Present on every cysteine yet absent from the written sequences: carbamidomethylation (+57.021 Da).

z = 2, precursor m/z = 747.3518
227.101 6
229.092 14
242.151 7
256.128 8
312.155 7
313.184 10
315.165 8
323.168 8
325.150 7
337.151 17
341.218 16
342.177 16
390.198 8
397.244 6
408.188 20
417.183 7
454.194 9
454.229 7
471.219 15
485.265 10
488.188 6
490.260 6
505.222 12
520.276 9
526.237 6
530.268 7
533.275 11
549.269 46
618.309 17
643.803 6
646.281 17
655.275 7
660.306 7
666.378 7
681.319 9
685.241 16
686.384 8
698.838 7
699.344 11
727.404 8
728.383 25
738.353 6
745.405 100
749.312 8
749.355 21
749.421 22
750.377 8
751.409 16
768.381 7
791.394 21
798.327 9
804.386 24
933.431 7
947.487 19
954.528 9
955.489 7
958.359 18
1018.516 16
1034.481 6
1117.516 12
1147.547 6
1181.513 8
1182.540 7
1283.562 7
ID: ALQM[Oxidation]TEWLDENK, probability 90%
Formula: C64H100N16O23S | Calculated monoisotopic mass: 1492.6868 Da | Mass error: +1.5 ppm | Bonds covered: 7 of 11 | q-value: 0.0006 | Residues whose order the peaks leave open: A1-Q3, E10-K12
Identified fragments: 313.184: b3, 390.198: y3, 505.222: y4, 618.309: y5, 646.281: y10-H2O++, 804.386: y6, 933.431: y7, 1034.481: y8, 1117.516: y9-CH4SO, 1181.513: y9

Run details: Organism of origin: Arabidopsis thaliana. Sample conditions: extract: IgG bead affinity purification, in-gel tryptic digest. Protein cleavage by trypsin. Source instrument: maXis.